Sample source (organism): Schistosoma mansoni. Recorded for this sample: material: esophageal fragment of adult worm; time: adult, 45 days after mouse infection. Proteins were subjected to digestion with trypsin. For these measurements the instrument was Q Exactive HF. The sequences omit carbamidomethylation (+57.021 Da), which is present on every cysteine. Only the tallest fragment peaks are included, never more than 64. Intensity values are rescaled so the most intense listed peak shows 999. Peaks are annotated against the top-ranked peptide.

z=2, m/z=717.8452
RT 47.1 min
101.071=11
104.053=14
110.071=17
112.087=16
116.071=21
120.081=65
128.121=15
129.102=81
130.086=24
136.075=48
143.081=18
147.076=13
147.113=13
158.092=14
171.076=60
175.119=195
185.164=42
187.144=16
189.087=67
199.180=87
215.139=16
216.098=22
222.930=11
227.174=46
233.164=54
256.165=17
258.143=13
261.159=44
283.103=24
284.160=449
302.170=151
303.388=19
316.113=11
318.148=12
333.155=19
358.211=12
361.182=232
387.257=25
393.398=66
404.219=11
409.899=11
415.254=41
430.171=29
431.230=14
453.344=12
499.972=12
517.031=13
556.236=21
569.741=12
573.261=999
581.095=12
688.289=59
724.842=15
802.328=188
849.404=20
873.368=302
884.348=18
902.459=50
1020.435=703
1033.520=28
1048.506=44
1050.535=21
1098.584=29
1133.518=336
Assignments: 112.09 is imm. R-NH3, 120.08 is imm. F, 158.09 is y1-NH3, 171.08 is b2-H2O, 175.12 is y1, 187.14 is internal-TI-CO, 189.09 is b2, 199.18 is internal-II-CO, 215.14 is internal-TI, 227.17 is internal-II, 233.16 is internal-IF-CO, 261.16 is internal-IF, 284.16 is b3-H2O, 302.17 is b3, 333.16 is internal-FAN, 361.18 is y3, 387.26 is a4, 415.25 is b4, 556.24 is y5-NH3, 573.26 is y5, 688.29 is y6, 802.33 is y7, 873.37 is y8, 1020.44 is y9, 1133.52 is y10
Shortlist:
- STIIFANDPDADR, probability 0.99
Mods: none
Calculated monoisotopic mass: 1433.6787 Da
Error: -2.0 ppm
Share of listed intensity explained: 83%
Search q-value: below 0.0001
Source protein: Putative phosphoglucomutase (A0A3Q0KIP8)
Neutral mass: 1433.676 Da
Residues the ladder does not order: S1-T2, P9-D10, A11-D12